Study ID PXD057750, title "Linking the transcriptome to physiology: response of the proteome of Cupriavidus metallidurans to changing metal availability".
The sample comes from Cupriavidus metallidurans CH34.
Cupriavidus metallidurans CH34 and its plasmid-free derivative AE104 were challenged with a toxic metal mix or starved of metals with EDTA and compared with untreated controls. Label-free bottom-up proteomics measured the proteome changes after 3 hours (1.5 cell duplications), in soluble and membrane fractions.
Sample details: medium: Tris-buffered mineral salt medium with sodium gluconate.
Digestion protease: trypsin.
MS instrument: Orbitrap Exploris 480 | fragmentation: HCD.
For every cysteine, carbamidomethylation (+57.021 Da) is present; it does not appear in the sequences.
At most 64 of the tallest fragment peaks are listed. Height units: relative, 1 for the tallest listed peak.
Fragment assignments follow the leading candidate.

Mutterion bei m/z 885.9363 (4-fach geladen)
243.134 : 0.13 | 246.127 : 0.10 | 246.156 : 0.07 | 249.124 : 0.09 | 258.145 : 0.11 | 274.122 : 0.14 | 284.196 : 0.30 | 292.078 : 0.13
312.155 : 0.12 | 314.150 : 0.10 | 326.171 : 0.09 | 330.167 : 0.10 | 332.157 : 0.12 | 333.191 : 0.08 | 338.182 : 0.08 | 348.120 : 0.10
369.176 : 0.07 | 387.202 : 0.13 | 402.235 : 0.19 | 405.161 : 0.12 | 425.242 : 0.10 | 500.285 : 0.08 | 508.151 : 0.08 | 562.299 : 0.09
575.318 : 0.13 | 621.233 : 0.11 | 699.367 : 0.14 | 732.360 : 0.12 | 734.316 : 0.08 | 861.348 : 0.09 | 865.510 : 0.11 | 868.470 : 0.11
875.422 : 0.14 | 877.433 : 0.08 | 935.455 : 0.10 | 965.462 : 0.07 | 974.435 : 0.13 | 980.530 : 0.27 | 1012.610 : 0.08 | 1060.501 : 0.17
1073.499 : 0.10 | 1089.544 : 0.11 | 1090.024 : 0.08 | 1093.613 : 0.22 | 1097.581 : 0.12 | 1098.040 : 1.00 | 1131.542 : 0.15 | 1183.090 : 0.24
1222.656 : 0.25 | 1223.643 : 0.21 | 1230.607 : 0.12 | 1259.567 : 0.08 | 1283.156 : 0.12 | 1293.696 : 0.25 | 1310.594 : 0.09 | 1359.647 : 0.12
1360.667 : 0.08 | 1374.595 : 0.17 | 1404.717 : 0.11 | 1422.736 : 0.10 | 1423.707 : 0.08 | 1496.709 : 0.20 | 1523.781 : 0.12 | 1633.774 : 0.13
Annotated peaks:
333.191  y3+
575.318  y5+
875.422  y8+
1060.501  y10+
1131.542  y11+
1230.607  y12+
1359.647  y13+
1496.709  y14+
1633.774  y15+
935.455  y17++
1098.040  y20++
732.360  y20+++
1183.090  y22++
1283.156  y24++
348.120  b3+
508.151  b4+
621.233  b5+
734.316  b6+
258.145  internal SLG
284.196  internal LGI
312.155  internal LES-H2O
326.171  internal PVE
330.167  internal LES
405.161  internal MCL
425.242  internal PVEV
562.299  internal PVEVH
Best match: SEMCLILESLGIPVEVHHHEVAGQGQN[Deamidated]EIGTR
Certainty: 90%
Other possibilities: SEMCLILESLGIPVEVHHHEVAGQGQ[Deamidated]NEIGTR (5%)
The doubt is over which residue is modified.
Chemical formula: C150H242N44O51S2; Calculated monoisotopic mass: 3539.7137 Da; Precursor mass error: +0.7 ppm; Share of listed intensity explained: 47%; Cleavages seen: 17 of 31; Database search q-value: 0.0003; Protein: Glutamine synthetase (glnA, Q1LLN5); Protein positions: 196-227; Protein's organism: Cupriavidus metallidurans